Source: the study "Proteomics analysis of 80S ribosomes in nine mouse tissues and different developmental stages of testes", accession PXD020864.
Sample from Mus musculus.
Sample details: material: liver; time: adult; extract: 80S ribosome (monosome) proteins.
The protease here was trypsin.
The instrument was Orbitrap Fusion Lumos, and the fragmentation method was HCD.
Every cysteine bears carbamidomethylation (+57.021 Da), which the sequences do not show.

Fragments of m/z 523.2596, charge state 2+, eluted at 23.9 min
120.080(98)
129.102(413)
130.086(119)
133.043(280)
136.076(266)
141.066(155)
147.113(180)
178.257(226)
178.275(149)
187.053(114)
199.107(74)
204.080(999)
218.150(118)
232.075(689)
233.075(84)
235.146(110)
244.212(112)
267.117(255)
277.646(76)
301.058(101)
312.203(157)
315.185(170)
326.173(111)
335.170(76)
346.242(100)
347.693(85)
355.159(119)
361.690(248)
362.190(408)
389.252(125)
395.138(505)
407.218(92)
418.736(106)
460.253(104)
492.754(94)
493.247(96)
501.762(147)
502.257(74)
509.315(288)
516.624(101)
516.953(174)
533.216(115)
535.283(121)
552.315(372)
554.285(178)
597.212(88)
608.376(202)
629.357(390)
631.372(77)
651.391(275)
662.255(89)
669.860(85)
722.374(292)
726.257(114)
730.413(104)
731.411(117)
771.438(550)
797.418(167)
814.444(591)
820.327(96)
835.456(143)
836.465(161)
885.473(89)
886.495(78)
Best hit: CAYVYK(carb)AK 90%
Modified residues: carbamylation on K6; Calculated mass: 1044.5063 Da; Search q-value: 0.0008; Protein match: Large ribosomal subunit protein eL33 (Rpl35a, O55142); Residues: 47-54; Precursor neutral mass: 1044.505 Da; Residues whose order the peaks leave open: none
Fragment assignments:
ion	m/z
y1	147.113
y2	218.150
y3	389.252
y4	552.315
y6	814.444
y7	885.473
b2	232.075
b3	395.138
y1-H2O	129.102
y1-NH3	130.086
y4-NH3	535.283
y6-NH3	797.418
a1	133.043
a2	204.080
imm(Y)	136.076